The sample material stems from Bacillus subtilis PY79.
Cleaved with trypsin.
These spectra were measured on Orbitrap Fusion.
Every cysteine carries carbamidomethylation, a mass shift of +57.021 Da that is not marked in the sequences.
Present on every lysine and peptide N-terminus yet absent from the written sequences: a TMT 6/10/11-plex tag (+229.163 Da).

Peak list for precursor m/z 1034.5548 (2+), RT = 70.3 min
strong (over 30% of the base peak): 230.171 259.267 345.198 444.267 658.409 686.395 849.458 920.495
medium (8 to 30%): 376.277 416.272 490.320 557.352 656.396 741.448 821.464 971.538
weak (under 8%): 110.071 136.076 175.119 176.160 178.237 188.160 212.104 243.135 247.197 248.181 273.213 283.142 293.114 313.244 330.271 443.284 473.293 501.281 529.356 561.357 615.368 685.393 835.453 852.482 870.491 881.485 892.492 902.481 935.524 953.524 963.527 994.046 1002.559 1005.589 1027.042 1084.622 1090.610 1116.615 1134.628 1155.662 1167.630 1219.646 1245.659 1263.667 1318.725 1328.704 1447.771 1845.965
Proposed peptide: DVIEYALTEM[+15.9949]PANK [firm, 99%]
Modified residues: oxidation on M10
Chemical formula: C86[13C]8H152N18[15N]2O29S
Precursor mass error: -0.6 ppm
Matched intensity: 71%
Cleavages seen: 12 of 13
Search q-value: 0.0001
Precursor neutral mass: 2067.095 Da
Order taken from the database: L7-T8
Explained peaks: 686.395 = b4, 230.171 = tag ion, 345.198 = b1, 658.409 = y4, 920.495 = b6, 444.267 = b2, 849.458 = b5, 557.352 = b3, 416.272 = a2, 741.448 = y5-CH4SO, 376.277 = y1, 971.538 = y7-CH4SO, 490.320 = y2, 821.464 = a5, 1155.662 = y9-CH4SO, 870.491 = y6-CH4SO, 529.356 = a3, 1134.628 = b8, 1002.559 = parent-CH4SO 2+, 1116.615 = b8-H2O, 1084.622 = y8-CH4SO, 1263.667 = b9, 1245.659 = b9-H2O, 1318.725 = y10-CH4SO, 1447.771 = y11-CH4SO, 473.293 = y2-NH3, 561.357 = y3, 136.076 = imm. Y, 902.481 = b6-H2O, 283.142 = int PAN, 293.114 = int EY, 243.135 = int IE